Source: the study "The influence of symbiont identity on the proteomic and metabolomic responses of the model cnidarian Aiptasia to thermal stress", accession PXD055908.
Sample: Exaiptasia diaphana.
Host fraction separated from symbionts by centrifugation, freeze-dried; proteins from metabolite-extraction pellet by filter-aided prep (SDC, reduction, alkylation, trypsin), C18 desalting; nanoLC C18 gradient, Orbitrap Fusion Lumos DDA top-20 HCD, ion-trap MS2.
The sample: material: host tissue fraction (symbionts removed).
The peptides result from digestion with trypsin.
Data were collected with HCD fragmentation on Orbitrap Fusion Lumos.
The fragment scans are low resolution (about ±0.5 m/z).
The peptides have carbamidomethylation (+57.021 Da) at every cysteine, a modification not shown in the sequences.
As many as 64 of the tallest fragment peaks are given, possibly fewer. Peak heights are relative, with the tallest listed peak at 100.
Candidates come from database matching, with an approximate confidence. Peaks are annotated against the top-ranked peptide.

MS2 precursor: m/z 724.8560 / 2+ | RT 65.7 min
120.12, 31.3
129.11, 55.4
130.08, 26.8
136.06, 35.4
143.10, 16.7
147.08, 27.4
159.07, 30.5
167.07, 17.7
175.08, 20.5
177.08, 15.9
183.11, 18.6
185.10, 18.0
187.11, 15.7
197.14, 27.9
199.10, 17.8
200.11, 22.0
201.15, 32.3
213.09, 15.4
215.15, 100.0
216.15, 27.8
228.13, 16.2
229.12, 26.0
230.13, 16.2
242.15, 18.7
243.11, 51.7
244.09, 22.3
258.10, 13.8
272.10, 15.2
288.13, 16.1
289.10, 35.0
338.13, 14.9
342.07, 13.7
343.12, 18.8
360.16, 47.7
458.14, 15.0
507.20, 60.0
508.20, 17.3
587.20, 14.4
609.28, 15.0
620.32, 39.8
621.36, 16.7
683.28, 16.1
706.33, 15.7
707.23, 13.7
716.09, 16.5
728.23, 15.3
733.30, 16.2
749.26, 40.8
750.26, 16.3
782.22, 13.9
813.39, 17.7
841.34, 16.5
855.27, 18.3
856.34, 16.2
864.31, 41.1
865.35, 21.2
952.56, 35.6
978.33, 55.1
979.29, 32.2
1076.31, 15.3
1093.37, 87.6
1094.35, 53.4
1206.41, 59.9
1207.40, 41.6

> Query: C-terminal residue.
Arginine [R].

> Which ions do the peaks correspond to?
175.08 [y(1)], 289.10 [y(3)], 360.16 [y(4)], 507.20 [y(5)], 620.32 [y(6)], 749.26 [y(7)], 864.31 [y(8)], 978.33 [y(9)], 1093.37 [y(10)], 1206.41 [y(11)], 243.11 [b(2)], 272.10 [y(3)-NH3], 342.07 [y(4)-H2O], 343.12 [y(4)-NH3], 338.13 [b(3)-H2O], 683.28 [b(6)-NH3], 215.15 [a(2)], 120.12 [F immonium], 508.20 [y(5) M+1], 621.36 [y(6) M+1], 750.26 [y(7) M+1], 865.35 [y(8) M+1], 979.29 [y(9) M+1], 1094.35 [y(10) M+1], 1207.40 [y(11) M+1]

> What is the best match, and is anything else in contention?
EILDNDELFAGGR
ID confidence: 0.99

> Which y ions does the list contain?
y1, y3, y4, y5, y6, y7, y8, y9, y10 and y11.

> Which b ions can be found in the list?
b2.

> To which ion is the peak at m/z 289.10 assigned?
The identity of the m/z 289.10 peak is y(3): the last 3 residues (GGR), charge 1+.